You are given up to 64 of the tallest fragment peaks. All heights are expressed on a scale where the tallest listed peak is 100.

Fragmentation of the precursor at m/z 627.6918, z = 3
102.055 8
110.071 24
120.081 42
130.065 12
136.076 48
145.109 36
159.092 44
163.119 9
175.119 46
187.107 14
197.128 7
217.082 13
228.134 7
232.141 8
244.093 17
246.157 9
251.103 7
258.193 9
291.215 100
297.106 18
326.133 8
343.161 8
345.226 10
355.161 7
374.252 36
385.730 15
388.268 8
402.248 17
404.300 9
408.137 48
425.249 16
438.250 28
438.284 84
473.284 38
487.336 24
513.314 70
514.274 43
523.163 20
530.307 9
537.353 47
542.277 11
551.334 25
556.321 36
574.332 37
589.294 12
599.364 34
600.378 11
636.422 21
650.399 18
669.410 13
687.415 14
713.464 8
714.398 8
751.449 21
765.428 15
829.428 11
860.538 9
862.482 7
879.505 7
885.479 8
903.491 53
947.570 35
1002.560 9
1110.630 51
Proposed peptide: [+144.1021]-SIGATLTDVQDVVFK[+144.1021] (firm)
Modified residues: an iTRAQ 4-plex tag on the N-terminus and an iTRAQ 4-plex tag on K15 | Calculated mass: 1880.0499 Da | Backbone bonds with an ion: 13 of 14 | Protein: Intermembrane lipid transfer protein VPS13A (Vps13a, Q5H8C4) | Organism: Mus musculus | Residues whose order the peaks leave open: T7-D8
Assignments: 291.215 -> y1; 438.284 -> y2; 537.353 -> y3; 636.422 -> y4; 751.449 -> y5; 879.505 -> y6; 232.141 -> b1; 345.226 -> b2; 402.248 -> b3; 473.284 -> b4; 574.332 -> b5; 687.415 -> b6; 903.491 -> b8; 1002.560 -> b9; 862.482 -> y6-NH3; 556.321 -> b5-H2O; 669.410 -> b6-H2O; 885.479 -> b8-H2O; 374.252 -> a3; 217.082 -> internal TD; 228.134 -> internal VQ; 244.093 -> internal QD; 343.161 -> internal DVQ; 120.081 -> F immonium; 145.109 -> cleaved tag

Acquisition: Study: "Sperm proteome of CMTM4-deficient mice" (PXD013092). The sample material stems from Mus musculus. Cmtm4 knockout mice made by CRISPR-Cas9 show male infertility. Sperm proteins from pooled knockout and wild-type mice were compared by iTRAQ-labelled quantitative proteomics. The sample: material: sperm; itraq mix: Cmtm4 knockout and wild type. The digest was prepared with trypsin. Instrument of acquisition: Q Exactive.